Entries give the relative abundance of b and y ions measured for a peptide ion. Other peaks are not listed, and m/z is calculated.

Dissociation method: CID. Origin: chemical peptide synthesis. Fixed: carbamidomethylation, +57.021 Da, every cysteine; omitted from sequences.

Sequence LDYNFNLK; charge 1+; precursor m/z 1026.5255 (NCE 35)
374.240[8] <y3>;
506.225[3] <b4>;
521.308[11] <y4>;
635.351[13] <y5>;
653.293[8] <b5>;
767.336[13] <b6>;
798.414[100] <y6>;
880.420[20] <b7>;
913.441[3] <y7>

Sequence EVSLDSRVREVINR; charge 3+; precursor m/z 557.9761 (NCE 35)
175.119[21] <y1>;
201.627[31] <y3++>;
229.118[10] <b2>;
289.162[3] <y2>;
315.682[3] <y5++>;
316.150[17] <b3>;
393.733[10] <y6++>;
402.246[17] <y3>;
429.234[10] <b4>;
443.735[31] <b8++>;
501.314[38] <y4>;
521.317[7] <y8++>;
521.786[34] <b9++>;
544.261[24] <b5>;
564.833[31] <y9++>;
586.307[28] <b10++>;
622.347[17] <y10++>;
630.357[41] <y5>;
631.293[17] <b6>;
635.841[17] <b11++>;
678.889[24] <y11++>;
692.383[52] <b12++>;
722.405[83] <y12++>;
749.405[90] <b13++>;
771.939[34] <y13++>;
786.458[7] <y6>;
787.394[14] <b7>;
885.526[100] <y7>;
886.463[55] <b8>

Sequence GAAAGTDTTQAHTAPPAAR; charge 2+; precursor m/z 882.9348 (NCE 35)
271.140[2] <b4>;
414.246[5] <y4>;
429.209[3] <b6>;
510.273[4] <y10++>;
511.299[100] <y5>;
544.236[8] <b7>;
582.336[27] <y6>;
592.271[2] <b13++>;
611.320[17] <y12++>;
627.789[6] <b14++>;
645.284[2] <b8>;
668.834[5] <y13++>;
676.315[4] <b15++>;
683.383[27] <y7>;
719.358[7] <y14++>;
746.332[6] <b9>;
747.868[7] <y15++>;
760.360[3] <b17++>;
783.387[8] <y16++>;
795.879[5] <b18++>;
818.906[69] <y17++>;
820.442[35] <y8>;
854.424[27] <y18++>;
874.390[94] <b10>;
891.480[22] <y9>;
945.427[4] <b11>;
1019.538[11] <y10>;
1082.486[15] <b12>;
1120.586[7] <y11>;
1183.534[21] <b13>;
1221.633[12] <y12>;
1254.571[76] <b14>;
1336.660[2] <y13>;
1351.624[3] <b15>;
1437.708[2] <y14>;
1494.729[4] <y15>;
1519.714[8] <b17>